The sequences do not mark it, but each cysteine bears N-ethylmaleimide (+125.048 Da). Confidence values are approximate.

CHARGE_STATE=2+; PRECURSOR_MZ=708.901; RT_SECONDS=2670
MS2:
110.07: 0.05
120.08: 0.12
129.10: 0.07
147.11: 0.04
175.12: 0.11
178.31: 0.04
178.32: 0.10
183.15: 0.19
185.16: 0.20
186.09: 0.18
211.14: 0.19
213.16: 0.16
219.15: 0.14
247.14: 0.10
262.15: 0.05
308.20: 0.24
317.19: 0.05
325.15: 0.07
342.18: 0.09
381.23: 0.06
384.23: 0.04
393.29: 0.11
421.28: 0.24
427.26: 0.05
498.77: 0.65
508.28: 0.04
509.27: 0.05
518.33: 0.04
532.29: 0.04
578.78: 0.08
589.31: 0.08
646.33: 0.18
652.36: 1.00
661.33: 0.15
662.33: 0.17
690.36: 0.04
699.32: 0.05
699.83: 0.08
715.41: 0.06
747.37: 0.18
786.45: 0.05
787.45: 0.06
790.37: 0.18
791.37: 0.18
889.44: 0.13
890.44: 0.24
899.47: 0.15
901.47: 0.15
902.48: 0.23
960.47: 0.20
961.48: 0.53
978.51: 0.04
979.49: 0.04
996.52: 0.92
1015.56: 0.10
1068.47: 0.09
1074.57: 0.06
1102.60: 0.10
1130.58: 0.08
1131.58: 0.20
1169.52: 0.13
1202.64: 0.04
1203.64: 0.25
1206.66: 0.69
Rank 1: LPPLPPGQTAQAAR (confidence 99%)
Chemical formula: C63H105N19O18
Observed mass: 1415.787 Da
Residues whose order the peaks leave open: P6-Q11
What each peak is:
ion	m/z
y1	175.12
a2	183.15
b2	211.14
b3	308.20
y3	317.19
a4	393.29
b4	421.28
y10 2+	498.77
b5	518.33
y13 2+	652.36
y9	899.47
y10-H2O	978.51
y10-NH3	979.49
y10	996.52
y12	1206.66
Probably co-isolated: ANVGIAVEGATDAAR/2 at m/z 707.87, with b2 186.09, b4 342.18, y7 661.33, y8 790.37, y9 889.44, y10 960.47, y12 1130.58

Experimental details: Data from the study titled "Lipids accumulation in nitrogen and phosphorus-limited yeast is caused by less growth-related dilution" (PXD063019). The study covers Yarrowia lipolytica and Rhodotorula toruloides. Conditions of this sample: strain: IFO0880; material: cells; method: label-free data-dependent acquisition, Orbitrap Fusion Lumos. Proteolytic enzyme: trypsin. Fragmented by HCD.